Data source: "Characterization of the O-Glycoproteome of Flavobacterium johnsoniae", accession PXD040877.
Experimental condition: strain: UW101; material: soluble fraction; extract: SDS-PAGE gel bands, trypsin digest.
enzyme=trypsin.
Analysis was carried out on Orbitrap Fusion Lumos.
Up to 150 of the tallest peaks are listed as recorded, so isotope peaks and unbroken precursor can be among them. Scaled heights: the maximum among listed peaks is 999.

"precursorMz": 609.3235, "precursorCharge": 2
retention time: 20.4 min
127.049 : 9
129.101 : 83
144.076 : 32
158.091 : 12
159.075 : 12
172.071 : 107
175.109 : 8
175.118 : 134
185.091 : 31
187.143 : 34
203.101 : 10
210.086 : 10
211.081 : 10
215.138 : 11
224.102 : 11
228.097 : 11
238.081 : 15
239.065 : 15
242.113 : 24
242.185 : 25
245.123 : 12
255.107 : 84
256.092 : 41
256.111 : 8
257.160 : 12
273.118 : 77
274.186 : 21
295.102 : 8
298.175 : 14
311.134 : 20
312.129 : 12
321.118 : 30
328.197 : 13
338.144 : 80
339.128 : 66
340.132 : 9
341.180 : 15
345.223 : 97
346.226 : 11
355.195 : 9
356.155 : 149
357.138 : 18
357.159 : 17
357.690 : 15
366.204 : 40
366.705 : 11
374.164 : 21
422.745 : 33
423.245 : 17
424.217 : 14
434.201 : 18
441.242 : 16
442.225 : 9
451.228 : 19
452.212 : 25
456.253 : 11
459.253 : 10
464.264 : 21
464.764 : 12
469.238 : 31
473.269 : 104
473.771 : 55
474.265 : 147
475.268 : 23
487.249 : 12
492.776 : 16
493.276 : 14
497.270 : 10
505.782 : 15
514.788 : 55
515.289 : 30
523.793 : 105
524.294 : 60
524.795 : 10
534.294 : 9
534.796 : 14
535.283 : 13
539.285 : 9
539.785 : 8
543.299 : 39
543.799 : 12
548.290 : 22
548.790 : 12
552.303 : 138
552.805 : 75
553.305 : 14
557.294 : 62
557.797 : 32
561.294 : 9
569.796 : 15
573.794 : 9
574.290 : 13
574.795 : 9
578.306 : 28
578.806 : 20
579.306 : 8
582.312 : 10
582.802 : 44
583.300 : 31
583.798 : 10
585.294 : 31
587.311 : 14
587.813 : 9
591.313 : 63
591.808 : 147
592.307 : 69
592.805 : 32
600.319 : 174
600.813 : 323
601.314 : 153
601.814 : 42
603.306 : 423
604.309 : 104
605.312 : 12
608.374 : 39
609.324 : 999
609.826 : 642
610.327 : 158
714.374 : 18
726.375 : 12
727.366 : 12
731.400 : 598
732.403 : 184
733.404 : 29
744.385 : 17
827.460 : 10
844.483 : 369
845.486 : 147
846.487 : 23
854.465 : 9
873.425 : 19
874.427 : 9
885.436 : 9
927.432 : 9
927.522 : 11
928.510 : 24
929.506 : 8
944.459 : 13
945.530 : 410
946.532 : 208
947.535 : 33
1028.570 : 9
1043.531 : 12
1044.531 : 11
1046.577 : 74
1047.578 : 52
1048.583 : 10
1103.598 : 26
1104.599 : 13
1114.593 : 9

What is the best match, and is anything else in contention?
NGTTLKEEAVR
ID confidence: almost certain, 99%

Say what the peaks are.
| m/z | ion |
|---|---|
| 144.076 | a2 |
| 158.091 | y1-NH3 |
| 159.075 | int(GT) |
| 172.071 | b2 |
| 175.109 | int(TT-CO) |
| 175.118 | y1 |
| 185.091 | int(TT-H2O) |
| 187.143 | int(TL-CO) |
| 203.101 | int(TT) |
| 215.138 | int(TL) |
| 242.185 | int(LK) |
| 245.123 | a3 |
| 255.107 | b3-H2O |
| 256.092 | b3-NH3 |
| 256.111 | b3-H2O M+1 |
| 257.160 | y2-NH3 |
| 273.118 | b3 |
| 274.186 | y2 |
| 328.197 | y3-NH3 |
| 345.223 | y3 |
| 346.226 | y3 M+1 |
| 356.155 | b4-H2O |
| 357.138 | b4-NH3 |
| 357.159 | b4-H2O M+1 |
| 357.690 | y6-NH3++ |
| 366.204 | y6++ |
| 366.705 | y6++ M+1 |
| 374.164 | b4 |
| 422.745 | y7++ |
| 423.245 | y7++ M+1 |
| 456.253 | y4-H2O |
| 459.253 | a5 |
| 464.264 | y8-H2O++ |
| 464.764 | y8-H2O++ M+1 |
| 469.238 | b5-H2O |
| 473.269 | y8++ |
| 473.771 | y8++ M+1 |
| 474.265 | y4 |
| 475.268 | y4 M+1 |
| 487.249 | b5 |
| 514.788 | y9-H2O++ |
| 515.289 | y9-H2O++ M+1 |
| 523.793 | y9++ |
| 524.294 | y9++ M+1 |
| 524.795 | y9++ M+2 |
| 543.299 | y10-H2O++ |
| 543.799 | y10-H2O++ M+1 |
| 552.303 | y10++ |
| 552.805 | y10++ M+1 |
| 553.305 | y10++ M+2 |
| 585.294 | y5-H2O |
| 600.319 | p-H2O++ |
| 600.813 | p-NH3++ |
| 601.314 | p-NH3++ M+1 |
| 601.814 | p-NH3++ M+2 |
| 603.306 | y5 |
| 604.309 | y5 M+1 |
| 605.312 | y5 M+2 |
| 609.324 | p++ |
| 609.826 | p++ M+1 |
| 610.327 | p++ M+2 |
| 714.374 | y6-NH3 |
| 726.375 | b7-H2O |
| 731.400 | y6 |
| 732.403 | y6 M+1 |
| 733.404 | y6 M+2 |
| 744.385 | b7 |
| 827.460 | y7-NH3 |
| 844.483 | y7 |
| 845.486 | y7 M+1 |
| 846.487 | y7 M+2 |
| 873.425 | b8 |
| 874.427 | b8 M+1 |
| 927.432 | b9-NH3 |
| 927.522 | y8-H2O |
| 928.510 | y8-NH3 |
| 929.506 | y8-NH3 M+1 |
| 944.459 | b9 |
| 945.530 | y8 |
| 946.532 | y8 M+1 |
| 947.535 | y8 M+2 |
| 1028.570 | y9-H2O |
| 1043.531 | b10 |
| 1044.531 | b10 M+1 |
| 1046.577 | y9 |
| 1047.578 | y9 M+1 |
| 1048.583 | y9 M+2 |
| 1103.598 | y10 |
| 1104.599 | y10 M+1 |

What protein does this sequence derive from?
Fumarate hydratase class II (fumC, A5FAJ1), residues 432 to 442.

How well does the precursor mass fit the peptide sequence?
The m/z calculates to 609.3279, so the error is -7.2 ppm.